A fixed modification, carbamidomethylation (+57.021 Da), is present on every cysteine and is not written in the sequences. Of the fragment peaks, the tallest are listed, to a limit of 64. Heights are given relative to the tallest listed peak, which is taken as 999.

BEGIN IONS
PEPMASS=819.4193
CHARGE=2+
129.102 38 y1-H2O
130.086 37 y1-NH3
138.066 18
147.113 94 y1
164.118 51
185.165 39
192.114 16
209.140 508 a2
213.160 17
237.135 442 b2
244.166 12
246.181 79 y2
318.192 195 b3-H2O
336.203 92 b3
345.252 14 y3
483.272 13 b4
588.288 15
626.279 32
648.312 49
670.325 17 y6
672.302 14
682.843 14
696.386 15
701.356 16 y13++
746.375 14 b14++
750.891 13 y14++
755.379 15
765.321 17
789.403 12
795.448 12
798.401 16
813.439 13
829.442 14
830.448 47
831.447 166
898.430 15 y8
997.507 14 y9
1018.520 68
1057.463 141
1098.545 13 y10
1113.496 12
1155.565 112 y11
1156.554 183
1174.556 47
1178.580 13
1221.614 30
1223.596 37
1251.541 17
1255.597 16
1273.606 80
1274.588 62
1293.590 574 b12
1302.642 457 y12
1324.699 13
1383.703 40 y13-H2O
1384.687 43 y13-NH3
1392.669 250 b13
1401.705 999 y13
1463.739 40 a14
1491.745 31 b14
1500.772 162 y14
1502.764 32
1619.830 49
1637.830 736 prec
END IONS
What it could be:
- HVVFGTVVEGMDVVK with a sodium ion in place of a proton (+21.982 Da); the site is not settled, high

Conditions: The study's record names Spodoptera frugiperda and Trichoplusia ni. Sample conditions: strain: High Five; material: cells; extract: tryptic peptides, high pH reversed-phase prefractionated; method: MaxQuant Andromeda peak list, HCD FTMS. The digestion used trypsin. Charge deconvolution was applied to those fragments whose charge was readable.